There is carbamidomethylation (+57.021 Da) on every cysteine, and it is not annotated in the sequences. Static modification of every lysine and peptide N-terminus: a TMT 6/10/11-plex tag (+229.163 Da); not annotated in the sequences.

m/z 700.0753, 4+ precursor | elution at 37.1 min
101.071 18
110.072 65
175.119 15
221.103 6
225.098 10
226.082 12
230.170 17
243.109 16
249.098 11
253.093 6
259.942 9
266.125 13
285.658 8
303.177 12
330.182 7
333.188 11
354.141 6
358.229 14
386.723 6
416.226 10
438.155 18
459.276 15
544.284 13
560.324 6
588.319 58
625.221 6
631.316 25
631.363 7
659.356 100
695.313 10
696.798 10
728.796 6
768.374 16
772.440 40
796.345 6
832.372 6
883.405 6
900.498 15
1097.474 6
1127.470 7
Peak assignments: 101.071 = Imm-Q, 110.072 = Imm-H, 175.119 = y1, 225.098 = int HS, 230.170 = tag ion, 243.109 = int QN, 253.093 = int DH, 266.125 = int QH, 333.188 = y3, 358.229 = b1, 416.226 = y4-64, 459.276 = b2, 544.284 = y5-64, 560.324 = a3, 588.319 = b3, 631.316 = y6-64, 631.363 = a4, 659.356 = b4, 695.313 = y6, 696.798 = y12-64^2+, 728.796 = y12^2+, 768.374 = y7-64, 772.440 = b5, 832.372 = y7, 883.405 = y8-64, 900.498 = b6, 1127.470 = y10-64
Best candidate: QTEALQNQAQHQEDDHSQM[Oxidation]GTR
P(correct): 99%
Runners-up: n/a
Elemental formula: C108[13C]4H178N37[15N]O44S
Calculated monoisotopic mass: 2796.2684 Da
Mass error: +1.3 ppm
Explained intensity: 83%
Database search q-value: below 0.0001
Protein: Isoform 2 of Pyridoxal-dependent decarboxylase domain-containing protein 1 (Pdxdc1, Q99K01-2)
Protein's organism: Mus musculus
Measured neutral mass: 2796.272 Da
Residues the ladder does not order: N7-Q10, H11-D15, S17-M19, G20-T21

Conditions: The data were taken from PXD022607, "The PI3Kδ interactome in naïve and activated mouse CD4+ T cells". Taxon: Mus musculus. Sample details: material: CD4+ T cell blasts; extract: streptavidin affinity purification; mixed: p110δ-AviTag vs control pull-down, unstimulated vs TCR-stimulated. The protease used was trypsin. Mass spectrometer Q Exactive Plus, fragmentation HCD.